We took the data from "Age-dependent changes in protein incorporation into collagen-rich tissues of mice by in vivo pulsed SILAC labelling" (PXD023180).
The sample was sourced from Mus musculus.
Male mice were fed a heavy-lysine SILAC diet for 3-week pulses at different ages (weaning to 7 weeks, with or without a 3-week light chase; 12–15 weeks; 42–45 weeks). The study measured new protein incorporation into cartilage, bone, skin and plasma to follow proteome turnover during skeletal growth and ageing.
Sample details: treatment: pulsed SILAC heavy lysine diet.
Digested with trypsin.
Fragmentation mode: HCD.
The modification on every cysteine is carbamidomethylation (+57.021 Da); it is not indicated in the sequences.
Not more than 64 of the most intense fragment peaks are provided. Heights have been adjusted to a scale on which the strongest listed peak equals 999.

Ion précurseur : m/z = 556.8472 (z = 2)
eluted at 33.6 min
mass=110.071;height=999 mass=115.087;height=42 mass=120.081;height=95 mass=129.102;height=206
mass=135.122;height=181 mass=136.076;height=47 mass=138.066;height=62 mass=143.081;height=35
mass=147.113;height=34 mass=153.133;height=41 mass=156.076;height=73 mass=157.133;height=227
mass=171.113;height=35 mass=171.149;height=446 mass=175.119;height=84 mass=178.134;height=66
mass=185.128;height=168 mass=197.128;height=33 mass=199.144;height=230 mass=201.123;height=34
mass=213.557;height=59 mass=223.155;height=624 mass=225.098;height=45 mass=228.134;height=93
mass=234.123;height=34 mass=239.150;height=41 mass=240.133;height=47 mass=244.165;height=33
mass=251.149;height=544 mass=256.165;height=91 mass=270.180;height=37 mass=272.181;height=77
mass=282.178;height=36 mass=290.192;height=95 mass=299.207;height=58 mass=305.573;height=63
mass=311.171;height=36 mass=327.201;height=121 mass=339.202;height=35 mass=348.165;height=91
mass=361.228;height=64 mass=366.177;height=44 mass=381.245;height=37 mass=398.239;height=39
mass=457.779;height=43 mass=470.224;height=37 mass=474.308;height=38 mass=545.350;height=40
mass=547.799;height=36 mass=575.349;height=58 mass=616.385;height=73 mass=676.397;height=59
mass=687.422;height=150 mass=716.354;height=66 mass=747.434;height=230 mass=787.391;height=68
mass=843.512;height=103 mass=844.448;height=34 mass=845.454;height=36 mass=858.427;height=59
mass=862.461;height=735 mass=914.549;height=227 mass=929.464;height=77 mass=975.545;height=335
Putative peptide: VVAGVAAALAHK[Label:13C(6)]
Chance of being right: 0.99
PTMs: a heavy SILAC label on K12 | Calculated mass: 1111.6809 Da | Error: -1.0 ppm | Bonds covered: 10 of 11 | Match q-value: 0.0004
Ion assignments: 110.071 (Imm-H) | 171.149 (a2) | 199.144 (b2) | 914.549 (y10) | 135.122 (y1-18) | 687.422 (y7) | 327.201 (b4) | 843.512 (y9) | 290.192 (y2) | 228.134 (internal VAG) | 256.165 (internal AAL) | 272.181 (y2-18) | 616.385 (y6) | 361.228 (y3) | 299.207 (a4) | 457.779 (y10^2+) | 153.133 (y1) | 545.350 (y5) | 474.308 (y4) | 270.180 (b3)